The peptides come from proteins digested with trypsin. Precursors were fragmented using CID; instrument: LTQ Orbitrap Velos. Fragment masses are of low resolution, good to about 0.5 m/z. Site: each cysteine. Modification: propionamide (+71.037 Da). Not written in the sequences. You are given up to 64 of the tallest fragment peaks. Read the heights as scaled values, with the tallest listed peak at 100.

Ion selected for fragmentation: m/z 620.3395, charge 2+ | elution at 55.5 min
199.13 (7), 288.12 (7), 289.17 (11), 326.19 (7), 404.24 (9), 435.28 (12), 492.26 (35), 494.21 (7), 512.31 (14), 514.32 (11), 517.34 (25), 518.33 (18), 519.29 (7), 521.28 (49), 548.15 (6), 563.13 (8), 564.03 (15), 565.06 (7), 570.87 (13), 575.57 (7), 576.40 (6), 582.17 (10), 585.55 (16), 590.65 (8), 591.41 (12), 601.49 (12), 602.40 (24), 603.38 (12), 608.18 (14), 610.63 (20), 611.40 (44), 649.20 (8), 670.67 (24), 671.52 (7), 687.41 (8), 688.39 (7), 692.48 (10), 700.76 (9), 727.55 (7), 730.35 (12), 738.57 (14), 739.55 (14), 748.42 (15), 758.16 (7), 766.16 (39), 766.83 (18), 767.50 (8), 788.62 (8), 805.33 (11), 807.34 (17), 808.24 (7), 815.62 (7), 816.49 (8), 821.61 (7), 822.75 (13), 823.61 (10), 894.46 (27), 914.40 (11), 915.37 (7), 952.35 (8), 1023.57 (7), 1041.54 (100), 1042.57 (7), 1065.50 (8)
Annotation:
288.12: y2 +IR
435.28: y3 +F
492.26: y4 +G
591.41: y5 +V
692.48: y6 +T
807.34: y7 +D
404.24: y7++
894.46: y8 +S
1041.54: y9 +F
521.28: y9++
570.87: y10++ +V
199.13: b2 +VV
548.15: b5 +FSD
649.20: b6 +T
748.42: b7 +V
805.33: b8 +G
952.35: b9 +F
1065.50: b10 +I
1023.57: y9-H2O
730.35: b7-H2O
611.40: p-H2O++
808.24: y7 isotope
1042.57: y9 isotope
Top hit: VVFSDTVGFIR (secure, 99%)
PTMs: none
Elemental formula: C58H90N14O16
Error: -1.2 ppm
Cleavages seen: 10 of 10
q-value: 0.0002
Measured neutral mass: 1238.664 Da